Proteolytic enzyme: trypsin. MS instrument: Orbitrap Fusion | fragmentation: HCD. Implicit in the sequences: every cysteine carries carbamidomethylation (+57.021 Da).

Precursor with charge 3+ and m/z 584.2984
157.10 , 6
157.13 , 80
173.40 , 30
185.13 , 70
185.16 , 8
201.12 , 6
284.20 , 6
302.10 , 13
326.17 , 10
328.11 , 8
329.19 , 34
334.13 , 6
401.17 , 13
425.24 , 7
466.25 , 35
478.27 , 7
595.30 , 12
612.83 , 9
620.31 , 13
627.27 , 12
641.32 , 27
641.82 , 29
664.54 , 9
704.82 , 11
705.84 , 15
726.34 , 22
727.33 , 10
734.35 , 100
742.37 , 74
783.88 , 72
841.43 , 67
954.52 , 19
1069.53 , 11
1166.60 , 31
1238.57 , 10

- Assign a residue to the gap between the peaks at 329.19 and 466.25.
  gap=137.06; residue=histidine (H); residue mass=137.06

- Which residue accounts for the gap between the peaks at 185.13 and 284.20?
  A difference of 99.07 is observed; it matches valine (V), residue mass 99.07.

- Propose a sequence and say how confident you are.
  ALVGEDPDIVFEHPGR (prob. 0.99)

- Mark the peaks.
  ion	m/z
y3	329.19
y4	466.25
y5	595.30
y6	742.37
y7	841.43
y8	954.52
y10	1166.60
y11(2+)	641.32
y12(2+)	705.84
y13(2+)	734.35
y14(2+)	783.88
b2	185.13
b3	284.20
a2	157.13
VG internal	157.10
GED internal	302.10
PDI internal	326.17
DPD internal	328.11
VGED internal	401.17
PDIV internal	425.24
y11(2+) iso1	641.82

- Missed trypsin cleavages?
  No.

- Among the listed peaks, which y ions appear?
  y3, y4, y5, y6, y7, y8, y10, y11, y12, y13 and y14.

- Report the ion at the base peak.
  m/z: 734.35 | Ion: y13(2+) | Description: the last 13 residues (GEDPDIVFEHPGR), charge 2+